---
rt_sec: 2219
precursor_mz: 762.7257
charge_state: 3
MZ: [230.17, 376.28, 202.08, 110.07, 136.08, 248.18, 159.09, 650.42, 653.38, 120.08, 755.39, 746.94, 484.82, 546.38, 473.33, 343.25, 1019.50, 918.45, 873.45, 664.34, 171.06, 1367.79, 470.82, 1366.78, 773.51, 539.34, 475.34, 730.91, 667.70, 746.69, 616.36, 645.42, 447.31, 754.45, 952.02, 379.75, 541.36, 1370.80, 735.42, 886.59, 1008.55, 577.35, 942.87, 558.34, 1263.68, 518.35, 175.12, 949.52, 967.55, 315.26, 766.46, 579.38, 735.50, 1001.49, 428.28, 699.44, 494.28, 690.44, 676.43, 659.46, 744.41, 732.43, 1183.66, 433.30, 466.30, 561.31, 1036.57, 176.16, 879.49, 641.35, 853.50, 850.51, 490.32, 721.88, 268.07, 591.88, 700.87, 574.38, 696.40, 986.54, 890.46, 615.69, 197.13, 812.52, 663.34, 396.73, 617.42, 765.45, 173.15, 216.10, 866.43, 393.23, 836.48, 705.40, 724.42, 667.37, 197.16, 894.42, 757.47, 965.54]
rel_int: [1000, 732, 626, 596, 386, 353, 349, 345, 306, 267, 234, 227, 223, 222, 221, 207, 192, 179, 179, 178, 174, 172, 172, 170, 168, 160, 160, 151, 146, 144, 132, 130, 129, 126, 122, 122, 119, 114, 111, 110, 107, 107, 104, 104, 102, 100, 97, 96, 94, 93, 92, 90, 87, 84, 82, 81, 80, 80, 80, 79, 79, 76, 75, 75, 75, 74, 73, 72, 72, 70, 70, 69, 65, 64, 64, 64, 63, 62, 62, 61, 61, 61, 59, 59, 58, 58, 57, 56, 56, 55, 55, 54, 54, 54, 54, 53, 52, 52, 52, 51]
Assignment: [TMT6plex]-YTFNYTWNNSINYK[TMT6plex] (99%)
Modifications: a TMT 6/10/11-plex tag on the N-terminus and a TMT 6/10/11-plex tag on K14
Formula: C102[13C]8H154N22[15N]2O29
Calculated monoisotopic mass: 2285.1523 Da
Matched intensity: 32%
Cleavages seen: 12 of 13
Measured neutral mass: 2285.155 Da
Cleavage: one end was not made by the enzyme
Annotation:
* 376.28 = y1
* 539.34 = y2
* 653.38 = y3
* 766.46 = y4
* 853.50 = y5
* 967.55 = y6
* 393.23 = b1
* 494.28 = b2
* 641.35 = b3
* 755.39 = b4
* 918.45 = b5
* 1019.50 = b6
* 949.52 = y6-H2O
* 1001.49 = b6-H2O
* 890.46 = a5
* 120.08 = immonium F
* 136.08 = immonium Y
* 159.09 = immonium W
* 230.17 = cleaved tag

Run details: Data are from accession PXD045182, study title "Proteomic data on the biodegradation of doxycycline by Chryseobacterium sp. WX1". Derived from Chryseobacterium sp. P567. Sample details: strain: WX1; material: cells; time: 24 h; medium: doxycycline degradation medium. Enzyme used for proteolysis: trypsin. Tandem mass spectra were obtained on Orbitrap Exploris 480 by means of HCD fragmentation.